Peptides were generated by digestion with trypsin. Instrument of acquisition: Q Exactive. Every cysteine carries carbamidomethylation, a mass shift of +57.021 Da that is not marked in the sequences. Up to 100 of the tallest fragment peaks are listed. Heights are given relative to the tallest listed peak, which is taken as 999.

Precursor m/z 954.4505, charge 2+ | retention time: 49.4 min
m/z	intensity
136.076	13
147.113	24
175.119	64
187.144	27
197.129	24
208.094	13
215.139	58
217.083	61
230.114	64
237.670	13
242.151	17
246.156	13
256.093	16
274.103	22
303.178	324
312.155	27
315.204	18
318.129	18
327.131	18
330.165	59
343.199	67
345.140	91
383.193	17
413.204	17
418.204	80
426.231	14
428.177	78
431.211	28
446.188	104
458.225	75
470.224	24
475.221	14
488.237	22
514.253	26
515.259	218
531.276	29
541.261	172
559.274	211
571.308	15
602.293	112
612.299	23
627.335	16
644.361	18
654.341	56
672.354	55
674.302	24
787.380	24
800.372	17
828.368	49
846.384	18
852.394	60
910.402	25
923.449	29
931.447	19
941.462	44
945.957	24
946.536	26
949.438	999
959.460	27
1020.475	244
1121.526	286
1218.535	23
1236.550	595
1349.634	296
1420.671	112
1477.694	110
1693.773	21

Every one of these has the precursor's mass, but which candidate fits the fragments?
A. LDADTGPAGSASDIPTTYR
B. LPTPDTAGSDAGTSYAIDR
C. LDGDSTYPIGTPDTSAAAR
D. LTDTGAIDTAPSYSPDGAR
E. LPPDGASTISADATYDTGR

Pick D, LTDTGAIDTAPSYSPDGAR. Matching the b and y ions to the spectrum gives 1 for A, 1 for B, 2 for C, 24 for D and 1 for E.

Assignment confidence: firm
Fragment matches:
- 949.438: y9+
- 1236.550: y12+
- 303.178: y3+
- 1349.634: y13+
- 1121.526: y11+
- 1020.475: y10+
- 515.259: y5+
- 559.274: b6+
- 541.261: b6-H2O+
- 1420.671: y14+
- 602.293: y6+
- 1477.694: y15+
- 345.140: internal DTGA
- 418.204: y4+
- 343.199: internal TGAI
- 175.119: y1+
- 230.114: internal TGA
- 217.083: internal TD
- 852.394: y8+
- 330.165: b3+
- 215.139: b2+
- 654.341: b7-H2O+
- 672.354: b7+
- 941.462: b10-H2O+
- 531.276: a6+
- 431.211: b4+
- 187.144: a2+
- 959.460: b10+
- 312.155: b3-H2O+
- 197.129: b2-H2O+
- 470.224: b5-H2O+
- 787.380: b8+
- 1218.535: y12-H2O+
- 274.103: internal DTG
- 488.237: b5+
- 1693.773: y17+
- 644.361: a7+
- 318.129: internal TDT
- 242.151: internal GAI
- 413.204: b4-H2O+
- 256.093: internal DTG-H2O
- 475.221: y9++
- 136.076: Imm-Y
- 246.156: y2+